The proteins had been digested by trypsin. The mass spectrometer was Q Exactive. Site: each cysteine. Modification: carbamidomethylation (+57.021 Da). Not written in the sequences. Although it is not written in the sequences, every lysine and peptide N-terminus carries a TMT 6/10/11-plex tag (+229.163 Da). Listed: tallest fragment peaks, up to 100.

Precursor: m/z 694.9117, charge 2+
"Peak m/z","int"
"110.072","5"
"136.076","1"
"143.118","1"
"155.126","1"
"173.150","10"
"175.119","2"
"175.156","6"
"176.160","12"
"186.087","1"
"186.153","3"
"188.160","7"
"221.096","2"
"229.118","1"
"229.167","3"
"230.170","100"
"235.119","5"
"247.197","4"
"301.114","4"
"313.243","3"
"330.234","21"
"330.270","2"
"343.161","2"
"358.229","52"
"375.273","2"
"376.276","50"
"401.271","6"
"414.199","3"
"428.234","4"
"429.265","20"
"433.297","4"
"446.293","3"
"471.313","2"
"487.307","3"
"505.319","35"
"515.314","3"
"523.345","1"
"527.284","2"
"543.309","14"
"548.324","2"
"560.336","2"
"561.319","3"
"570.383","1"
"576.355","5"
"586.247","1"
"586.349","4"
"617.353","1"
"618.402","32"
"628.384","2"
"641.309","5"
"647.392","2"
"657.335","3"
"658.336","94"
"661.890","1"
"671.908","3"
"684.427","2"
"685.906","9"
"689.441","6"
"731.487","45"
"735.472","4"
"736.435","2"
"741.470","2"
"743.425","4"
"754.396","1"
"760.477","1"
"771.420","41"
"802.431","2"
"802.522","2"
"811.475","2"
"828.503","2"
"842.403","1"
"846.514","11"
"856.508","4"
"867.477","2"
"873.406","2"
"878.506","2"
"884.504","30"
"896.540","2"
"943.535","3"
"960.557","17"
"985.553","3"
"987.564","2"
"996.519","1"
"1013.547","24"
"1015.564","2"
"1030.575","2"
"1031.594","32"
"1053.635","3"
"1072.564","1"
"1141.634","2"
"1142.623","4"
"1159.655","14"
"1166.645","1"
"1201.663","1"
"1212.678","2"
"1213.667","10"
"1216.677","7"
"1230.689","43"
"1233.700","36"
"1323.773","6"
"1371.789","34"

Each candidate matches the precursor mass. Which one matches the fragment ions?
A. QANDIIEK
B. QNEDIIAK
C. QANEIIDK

Result: A, QANDIIEK.

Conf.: confident
Annotated peaks:
376.276 → y1
505.319 → y2
618.402 → y3
731.487 → y4
846.514 → y5
960.557 → y6
1031.594 → y7
358.229 → b1
429.265 → b2
543.309 → b3
658.336 → b4
771.420 → b5
884.504 → b6
1013.547 → b7
487.307 → y2-H2O
828.503 → y5-H2O
943.535 → y6-NH3
641.309 → b4-NH3
754.396 → b5-NH3
867.477 → b6-NH3
996.519 → b7-NH3
330.234 → a1
401.271 → a2
515.314 → a3
743.425 → a5
856.508 → a6
985.553 → a7
685.906 → precursor-H2O^2
186.087 → int. AN
229.118 → int. DI
301.114 → int. AND
343.161 → int. NDI
414.199 → int. ANDI
230.170 → cleaved tag